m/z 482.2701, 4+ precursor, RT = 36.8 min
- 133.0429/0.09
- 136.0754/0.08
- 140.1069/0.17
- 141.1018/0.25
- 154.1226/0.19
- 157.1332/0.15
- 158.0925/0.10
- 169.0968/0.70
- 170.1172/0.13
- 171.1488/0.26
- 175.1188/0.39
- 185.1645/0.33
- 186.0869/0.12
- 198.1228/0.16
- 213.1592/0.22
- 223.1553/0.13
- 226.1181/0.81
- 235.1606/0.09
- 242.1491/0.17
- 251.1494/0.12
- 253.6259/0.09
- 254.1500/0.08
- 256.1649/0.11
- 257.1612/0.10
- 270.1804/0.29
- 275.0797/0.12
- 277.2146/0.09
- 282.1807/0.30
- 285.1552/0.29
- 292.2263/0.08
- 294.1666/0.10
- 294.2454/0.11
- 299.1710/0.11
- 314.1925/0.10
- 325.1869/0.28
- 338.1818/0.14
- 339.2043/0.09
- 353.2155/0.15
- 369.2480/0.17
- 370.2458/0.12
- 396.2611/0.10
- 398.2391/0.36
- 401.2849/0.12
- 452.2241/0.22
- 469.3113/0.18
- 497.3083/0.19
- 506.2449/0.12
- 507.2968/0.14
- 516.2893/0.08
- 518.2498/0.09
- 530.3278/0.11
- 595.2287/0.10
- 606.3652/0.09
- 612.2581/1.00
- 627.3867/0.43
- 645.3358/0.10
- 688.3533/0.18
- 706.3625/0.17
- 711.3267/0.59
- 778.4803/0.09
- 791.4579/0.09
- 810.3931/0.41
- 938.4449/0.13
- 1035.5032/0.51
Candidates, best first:
- VLQGVLPALPQVVC[Carbamidomethyl]NYR 99%
Modifications: carbamidomethylation on C14 | Formula: C87H144N24O23S | Monoisotopic mass: 1925.0557 Da | Explained intensity: 51% | Bonds covered: 12 of 16 | Residues whose order the peaks leave open: V1-L2, Q3-G4, L6-A8
Identified fragments:
133.04	immonium C(cam)
136.08	immonium Y
158.09	y1-NH3
175.12	y1
185.16	a2
213.16	b2
270.18	GVL internal
282.18	LPA internal
285.16	QGV internal
299.17	LQG internal
325.19	PQV internal
338.18	y2
339.20	LPQ internal
370.25	a4
398.24	b4
452.22	y3
469.31	a5
497.31	b5
518.25	y8^2
595.23	y4-NH3
612.26	y4
711.33	y5
778.48	b8
810.39	y6
938.44	y7
1035.50	y8

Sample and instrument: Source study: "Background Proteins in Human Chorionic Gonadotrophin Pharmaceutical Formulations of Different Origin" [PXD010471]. Sample: Homo sapiens. The protease used was trypsin. Acquired on Q Exactive with HCD.